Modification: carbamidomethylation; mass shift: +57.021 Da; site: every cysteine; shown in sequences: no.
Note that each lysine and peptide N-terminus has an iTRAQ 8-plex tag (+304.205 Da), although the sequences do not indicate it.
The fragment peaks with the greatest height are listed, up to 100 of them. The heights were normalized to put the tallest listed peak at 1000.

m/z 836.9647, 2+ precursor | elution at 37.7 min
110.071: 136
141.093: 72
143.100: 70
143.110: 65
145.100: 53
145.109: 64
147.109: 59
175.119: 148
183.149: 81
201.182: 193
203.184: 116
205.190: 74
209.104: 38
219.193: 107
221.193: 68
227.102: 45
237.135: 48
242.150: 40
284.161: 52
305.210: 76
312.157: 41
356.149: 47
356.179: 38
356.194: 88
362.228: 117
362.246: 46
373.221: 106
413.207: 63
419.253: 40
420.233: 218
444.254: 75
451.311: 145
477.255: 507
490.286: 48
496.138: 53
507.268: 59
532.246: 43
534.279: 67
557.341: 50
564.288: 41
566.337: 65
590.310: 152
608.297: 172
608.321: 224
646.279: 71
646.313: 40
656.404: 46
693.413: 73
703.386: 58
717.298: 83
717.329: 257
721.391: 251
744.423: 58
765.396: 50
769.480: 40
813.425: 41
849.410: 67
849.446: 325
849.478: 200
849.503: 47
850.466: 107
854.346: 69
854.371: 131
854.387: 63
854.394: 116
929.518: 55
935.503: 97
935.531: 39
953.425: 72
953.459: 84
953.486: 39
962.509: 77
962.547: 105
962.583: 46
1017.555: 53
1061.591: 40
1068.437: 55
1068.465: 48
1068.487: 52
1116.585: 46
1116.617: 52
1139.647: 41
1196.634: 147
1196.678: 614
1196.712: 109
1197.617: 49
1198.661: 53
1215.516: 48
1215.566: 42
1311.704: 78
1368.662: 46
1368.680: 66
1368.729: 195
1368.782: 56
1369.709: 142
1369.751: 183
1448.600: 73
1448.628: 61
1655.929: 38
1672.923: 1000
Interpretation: GDGPICLVLAPTR (confidence 99%)
PTMs: only the fixed ones; Formula: C66[13C]7H125N20[15N]O21S; Error: -8.1 ppm; Share of listed intensity explained: 31%; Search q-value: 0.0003; Neutral mass: 1671.915 Da; Stretches of unproven order: P4-I5, P11-T12
Ions assigned: 175.119 -> y1; 373.221 -> y3; 444.254 -> y4; 557.341 -> y5; 656.404 -> y6; 769.480 -> y7; 929.518 -> y8; 1139.647 -> y10; 1196.678 -> y11; 1311.704 -> y12; 362.228 -> b1; 477.255 -> b2; 534.279 -> b3; 744.423 -> b5; 1116.617 -> b8; 356.194 -> y3-NH3; 1672.923 -> precursor; 305.210 -> whole tag

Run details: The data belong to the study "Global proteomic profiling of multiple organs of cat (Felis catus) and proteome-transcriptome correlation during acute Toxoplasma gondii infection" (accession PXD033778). Sample source (organism): Felis catus. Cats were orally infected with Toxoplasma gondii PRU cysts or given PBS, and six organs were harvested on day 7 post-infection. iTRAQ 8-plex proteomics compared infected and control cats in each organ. Sample details: time: 7 days post-infection. Proteolytic enzyme: trypsin. The instrument in this experiment was TripleTOF 5600.